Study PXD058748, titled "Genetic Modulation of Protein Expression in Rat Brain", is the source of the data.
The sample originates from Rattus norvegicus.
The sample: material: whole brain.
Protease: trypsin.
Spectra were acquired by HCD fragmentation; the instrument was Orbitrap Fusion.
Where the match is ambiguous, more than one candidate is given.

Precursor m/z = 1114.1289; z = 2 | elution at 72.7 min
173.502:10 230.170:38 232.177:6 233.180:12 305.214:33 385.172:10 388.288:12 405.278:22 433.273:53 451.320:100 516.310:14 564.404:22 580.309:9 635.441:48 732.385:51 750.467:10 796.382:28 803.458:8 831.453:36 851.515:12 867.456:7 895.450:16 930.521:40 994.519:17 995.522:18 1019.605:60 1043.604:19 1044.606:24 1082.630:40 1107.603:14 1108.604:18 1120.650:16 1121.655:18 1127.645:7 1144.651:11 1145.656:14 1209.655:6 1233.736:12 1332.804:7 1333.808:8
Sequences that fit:
  (tmtpro)-QM(ox)TDVVLTPATDALK(tmtpro) - 99%
PTMs: a TMTpro tag on the N-terminus, oxidation on M2 and a TMTpro tag on K15 | Theoretical neutral mass: 2226.2427 Da | Cleavages seen: 12 of 14 | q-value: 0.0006 | Organism: Rattus norvegicus | Observed mass: 2226.243 Da
Fragment assignments: cleaved tag (305.214), PATD internal (385.172), a1 (405.278), b1 (433.273), y1 (451.320), b2-CH4SO (516.310), y2 (564.404), b2 (580.309), y3 (635.441), b4-CH4SO (732.385), y4 (750.467), b4 (796.382), b5-CH4SO (831.453), y5 (851.515), a5 (867.456), b5 (895.450), b6-CH4SO (930.521), b6 (994.519), b6 isotope (995.522), y7 (1019.605), b7-CH4SO (1043.604), b7-CH4SO isotope (1044.606), b7 (1107.603), b7 isotope (1108.604), y8 (1120.650), y8 isotope (1121.655), b8-CH4SO (1144.651), b8-CH4SO isotope (1145.656), y9 (1233.736), y10 (1332.804), y10 isotope (1333.808)